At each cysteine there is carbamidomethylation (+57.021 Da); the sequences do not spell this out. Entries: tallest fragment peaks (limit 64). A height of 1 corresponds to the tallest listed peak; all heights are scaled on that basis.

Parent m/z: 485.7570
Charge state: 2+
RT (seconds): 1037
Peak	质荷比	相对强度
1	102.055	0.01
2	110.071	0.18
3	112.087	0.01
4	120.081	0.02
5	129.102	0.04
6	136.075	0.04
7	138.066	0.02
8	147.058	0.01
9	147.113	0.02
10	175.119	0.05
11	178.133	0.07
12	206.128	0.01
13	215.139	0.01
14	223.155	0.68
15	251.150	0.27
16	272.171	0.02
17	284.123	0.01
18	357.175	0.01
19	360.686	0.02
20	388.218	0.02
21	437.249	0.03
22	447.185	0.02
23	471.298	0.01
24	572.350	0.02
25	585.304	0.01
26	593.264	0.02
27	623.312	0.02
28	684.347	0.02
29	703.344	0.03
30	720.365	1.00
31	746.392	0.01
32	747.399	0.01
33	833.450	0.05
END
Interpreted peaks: 102.055 (immonium E), 110.071 (immonium H), 112.087 (immonium R-NH3), 136.075 (immonium Y), 175.119 (y1), 223.155 (a2), 251.150 (b2), 284.123 (internal-PGE), 360.686 (y6 2+), 437.249 (y3), 447.185 (internal-PGEY), 623.312 (y5), 703.344 (y6-NH3), 720.365 (y6), 833.450 (y7)
Peptide candidates:
  HIPGEYVR, firm, 99%
Modified residues: none
Calculated mass: 969.5032 Da
Explained intensity: 87%
Cleavages seen: 5 of 7
Protein match: Galactoside alpha-(1,2)-fucosyltransferase 2 (FUT2, Q10981)
Position in protein: 139-146
Taxon: Homo sapiens
Order not fixed by the main ion series: G4-E5, Y6-V7

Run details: Sample origin: Homo sapiens. The enzyme used for digestion was trypsin. Acquired with HCD fragmentation.